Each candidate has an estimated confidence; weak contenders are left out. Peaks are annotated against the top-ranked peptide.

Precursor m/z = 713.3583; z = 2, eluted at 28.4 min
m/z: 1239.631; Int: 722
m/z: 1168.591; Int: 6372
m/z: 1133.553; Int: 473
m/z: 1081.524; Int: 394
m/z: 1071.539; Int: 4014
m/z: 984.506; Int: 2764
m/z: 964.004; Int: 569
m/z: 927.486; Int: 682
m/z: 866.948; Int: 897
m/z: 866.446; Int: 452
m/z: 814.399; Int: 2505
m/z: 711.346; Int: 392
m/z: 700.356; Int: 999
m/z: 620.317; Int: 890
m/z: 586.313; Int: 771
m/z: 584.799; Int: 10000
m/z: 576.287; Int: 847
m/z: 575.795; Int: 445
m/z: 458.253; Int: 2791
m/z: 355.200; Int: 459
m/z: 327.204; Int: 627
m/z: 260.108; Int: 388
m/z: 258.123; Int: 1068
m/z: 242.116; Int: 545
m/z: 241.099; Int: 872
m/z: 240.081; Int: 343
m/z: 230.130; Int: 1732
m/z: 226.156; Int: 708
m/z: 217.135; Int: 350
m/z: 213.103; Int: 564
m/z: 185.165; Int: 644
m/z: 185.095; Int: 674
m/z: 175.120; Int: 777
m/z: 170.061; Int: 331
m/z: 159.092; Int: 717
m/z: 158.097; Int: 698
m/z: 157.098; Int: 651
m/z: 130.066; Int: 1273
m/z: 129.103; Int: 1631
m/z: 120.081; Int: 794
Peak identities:
175.120: y1 +R
458.253: y3 +PW
586.313: y4 +Q
700.356: y5 +N
814.399: y6 +N
927.486: y7 +L
984.506: y8 +G
1071.539: y9 +S
1168.591: y10 +P
584.799: y10²⁺
1239.631: y11 +A
620.317: y11²⁺
258.123: b2 +WA
575.795: y10-H2O²⁺
576.287: y10-NH3²⁺
230.130: a2
157.098: internal PS-CO
185.095: internal PS
242.116: internal PSG
355.200: internal PSGL
159.092: immonium W
Top hit: WAPSGLNNQPWR - 99%
Mods: none
Chemical formula: C65H92N20O17
Calculated monoisotopic mass: 1424.6949 Da
Matched intensity: 77%
Bonds covered: 10 of 11
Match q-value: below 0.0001
Species: Nitratidesulfovibrio vulgaris
Measured neutral mass: 1424.702 Da

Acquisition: Species in the dataset: Nitratidesulfovibrio vulgaris str. Hildenborough and Methanococcus maripaludis S2. The study examines how membrane proteins change when the methanogenic archaeon Methanococcus maripaludis grows in syntrophic coculture with the bacterium Desulfovibrio vulgaris. Monocultures of each partner and cocultures were grown anaerobically in CCMA medium to stationary phase, in 5 biological replicates each, and analysed by label-free proteomics. The proteins underwent trypsin digestion. Precursors were fragmented using HCD; instrument: Orbitrap Exploris 480.